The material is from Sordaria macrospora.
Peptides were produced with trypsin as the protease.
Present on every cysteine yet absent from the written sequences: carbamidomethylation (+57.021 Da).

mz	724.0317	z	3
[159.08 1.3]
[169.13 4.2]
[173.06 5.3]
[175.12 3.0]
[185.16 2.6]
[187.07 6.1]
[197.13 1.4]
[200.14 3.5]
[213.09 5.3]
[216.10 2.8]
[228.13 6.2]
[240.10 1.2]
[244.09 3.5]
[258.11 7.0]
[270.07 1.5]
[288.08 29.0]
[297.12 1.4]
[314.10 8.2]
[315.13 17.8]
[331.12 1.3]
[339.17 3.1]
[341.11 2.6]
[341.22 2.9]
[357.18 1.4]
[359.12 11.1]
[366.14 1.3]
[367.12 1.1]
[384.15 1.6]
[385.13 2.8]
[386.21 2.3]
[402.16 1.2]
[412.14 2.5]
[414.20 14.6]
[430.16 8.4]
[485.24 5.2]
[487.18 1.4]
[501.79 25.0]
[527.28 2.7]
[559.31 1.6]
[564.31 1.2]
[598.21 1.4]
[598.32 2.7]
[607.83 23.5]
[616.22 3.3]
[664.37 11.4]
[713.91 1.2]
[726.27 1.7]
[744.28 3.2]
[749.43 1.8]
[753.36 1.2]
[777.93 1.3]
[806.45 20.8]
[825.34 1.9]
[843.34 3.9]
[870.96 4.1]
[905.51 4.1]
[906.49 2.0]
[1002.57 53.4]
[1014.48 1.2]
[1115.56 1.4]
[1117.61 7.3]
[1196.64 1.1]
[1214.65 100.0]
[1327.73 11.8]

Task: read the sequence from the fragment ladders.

The 3+ precursor ion, m/z 724.0317, has neutral mass 2169.073 Da.

y ions, from the C-terminus, starting at water plus a proton (19.018):
y1 175.12: +156.10 = R
y(n) 564.31: +389.19 = an unresolved gap
y(n) 749.43: +185.12 = a gap (could be G + K, in either order)
y(n) 806.45: +57.02 = G
y(n) 905.51: +99.06 = V
y(n) 1002.57: +97.06 = P
y(n) 1117.61: +115.04 = D
y(n) 1214.65: +97.04 = P
y(n) 1327.73: +113.08 = L/I
How far from the last y ion to MH+? 842.35 = an unresolved gap

For the b series, read from the N-terminus and start from a proton (1.007):
b2 173.06: +172.05 = a gap (could be D + G, in either order)
b3 288.08: +115.02 = D
b4 359.12: +71.04 = A
b5 430.16: +71.04 = A
b6 487.18: +57.02 = G
b7 616.22: +129.04 = E
b8 744.28: +128.06 = Q
b9 843.34: +99.06 = V

Result: <gap 172.05>DAAGEQVLPDPVG<gap 185.12><gap 389.19>R, incomplete where a mass is shown. Leu and Ile weigh the same, so both are written L.

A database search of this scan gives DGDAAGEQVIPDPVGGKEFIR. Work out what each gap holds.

The gap of 172.05 is DG, calculated 172.048.
The gap of 185.12 is GK, calculated 185.116.
The gap of 389.19 is EFI, calculated 389.195.
Whole peptide: calculated 2169.070 Da, measured 2169.073.

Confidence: 99%
What each peak is:
mz,ion
159.08,internal-DA-CO
169.13,internal-PV-CO
173.06,b2
175.12,y1
187.07,internal-DA
197.13,internal-PV
200.14,internal-QV-CO
213.09,internal-PD
228.13,internal-QV
240.10,internal-EQ-H2O
244.09,internal-GDA
258.11,internal-EQ
270.07,b3-H2O
288.08,b3
297.12,internal-GEQ-H2O
315.13,internal-GEQ
331.12,a4
339.17,internal-EQV-H2O
341.11,b4-H2O
341.22,internal-QVI
357.18,internal-EQV
359.12,b4
402.16,a5
412.14,b5-H2O
414.20,internal-GEQV
430.16,b5
487.18,b6
501.79,y9 2+
559.31,y10 2+
564.31,y4
598.21,b7-H2O
607.83,y11 2+
616.22,b7
664.37,y12 2+
713.91,y13 2+
726.27,b8-H2O
744.28,b8
749.43,y6
777.93,y14 2+
806.45,y7
825.34,b9-H2O
843.34,b9
870.96,y16 2+
905.51,y8
906.49,y17 2+
1002.57,y9
1117.61,y10
1196.64,y11-H2O
1214.65,y11
1327.73,y12